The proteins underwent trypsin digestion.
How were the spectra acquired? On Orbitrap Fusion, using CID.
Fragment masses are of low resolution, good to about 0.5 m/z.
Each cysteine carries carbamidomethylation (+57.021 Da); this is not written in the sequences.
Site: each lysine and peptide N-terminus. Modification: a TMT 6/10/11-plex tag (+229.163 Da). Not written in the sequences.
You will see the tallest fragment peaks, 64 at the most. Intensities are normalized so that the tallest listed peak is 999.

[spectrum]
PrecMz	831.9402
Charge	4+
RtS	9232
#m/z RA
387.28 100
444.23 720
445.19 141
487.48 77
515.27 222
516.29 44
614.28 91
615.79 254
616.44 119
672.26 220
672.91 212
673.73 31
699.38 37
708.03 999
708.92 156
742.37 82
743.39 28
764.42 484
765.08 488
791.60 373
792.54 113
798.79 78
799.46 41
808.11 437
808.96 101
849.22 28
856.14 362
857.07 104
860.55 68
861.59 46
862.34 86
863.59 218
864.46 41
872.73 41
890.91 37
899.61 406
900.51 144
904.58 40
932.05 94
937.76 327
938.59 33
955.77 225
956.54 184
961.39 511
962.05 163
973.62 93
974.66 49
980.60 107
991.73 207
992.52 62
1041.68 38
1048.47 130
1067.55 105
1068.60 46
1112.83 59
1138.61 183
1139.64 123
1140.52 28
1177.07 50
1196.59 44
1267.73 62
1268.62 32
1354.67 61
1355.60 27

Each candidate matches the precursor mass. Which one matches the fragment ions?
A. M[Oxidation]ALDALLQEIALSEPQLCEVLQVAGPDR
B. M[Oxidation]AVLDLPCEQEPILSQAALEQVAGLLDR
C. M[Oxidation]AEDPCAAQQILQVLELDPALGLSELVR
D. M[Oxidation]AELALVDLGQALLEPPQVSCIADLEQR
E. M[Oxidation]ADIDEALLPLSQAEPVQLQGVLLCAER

A
Matched b and y ions per candidate: 15 for A, 5 for B, 4 for C, 3 for D and 5 for E.

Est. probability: 0.99
Ions assigned:
- y3, 387.28
- y4, 444.23
- y5, 515.27
- y6, 614.28
- y7, 742.37
- y14++, 791.60
- y15++, 856.14
- y16++, 899.61
- y18++, 991.73
- y19++, 1048.47
- b6, 860.55
- b7, 973.62
- b9++, 615.79
- b11++, 708.03
- b12++, 764.42
- b13++, 808.11
- b14++, 872.73
- b17++, 1041.68
- b14-H2O++, 863.59
- y4 isotope, 445.19
- y5 isotope, 516.29
- y7 isotope, 743.39
- b6 isotope, 861.59
- b7 isotope, 974.66